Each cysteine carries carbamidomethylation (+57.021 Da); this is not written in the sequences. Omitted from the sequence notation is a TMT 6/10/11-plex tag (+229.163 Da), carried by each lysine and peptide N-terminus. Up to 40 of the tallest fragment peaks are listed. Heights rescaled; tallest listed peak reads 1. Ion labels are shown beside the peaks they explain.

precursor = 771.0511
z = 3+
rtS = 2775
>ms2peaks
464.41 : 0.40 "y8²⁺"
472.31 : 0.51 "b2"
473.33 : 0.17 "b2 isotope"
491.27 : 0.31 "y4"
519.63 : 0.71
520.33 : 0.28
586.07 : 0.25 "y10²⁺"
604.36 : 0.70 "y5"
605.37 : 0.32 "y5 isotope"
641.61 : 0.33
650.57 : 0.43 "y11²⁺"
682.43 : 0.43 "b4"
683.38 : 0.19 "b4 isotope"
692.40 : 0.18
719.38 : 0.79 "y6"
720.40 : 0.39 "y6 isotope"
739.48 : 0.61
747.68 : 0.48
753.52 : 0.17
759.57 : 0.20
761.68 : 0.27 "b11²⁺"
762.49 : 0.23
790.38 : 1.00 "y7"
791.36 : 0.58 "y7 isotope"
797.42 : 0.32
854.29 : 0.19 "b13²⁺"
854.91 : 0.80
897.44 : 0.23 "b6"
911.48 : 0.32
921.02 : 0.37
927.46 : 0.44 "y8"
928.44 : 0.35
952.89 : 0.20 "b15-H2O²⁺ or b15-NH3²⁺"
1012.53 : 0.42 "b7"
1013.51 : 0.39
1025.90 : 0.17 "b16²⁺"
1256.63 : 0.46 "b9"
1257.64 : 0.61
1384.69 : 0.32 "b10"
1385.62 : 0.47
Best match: LEPLSQDEDQHADLTQSR (secure)
Modified residues: only the fixed ones; Elemental formula: C93[13C]4H156N27[15N]O37; Explained intensity: 57%; Bond coverage: 12 of 17; Species: Homo sapiens; Measured neutral mass: 2310.131 Da

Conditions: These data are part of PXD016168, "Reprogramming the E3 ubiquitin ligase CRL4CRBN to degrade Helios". The sample was obtained from Homo sapiens. Experimental condition: run type: fraction series; strain: Jurkat; material: cells; health: T-cell acute lymphoblastic leukemia cell line; time: 4 hours; tmt channels: vehicle (DMSO) x3, ALV1 1 µM, ALV2 1 µM; fraction: 6. Digestion of the proteins employed trypsin. Spectra from Orbitrap Fusion Lumos, fragmentation method CID. The fragment scans are low resolution (about ±0.5 m/z).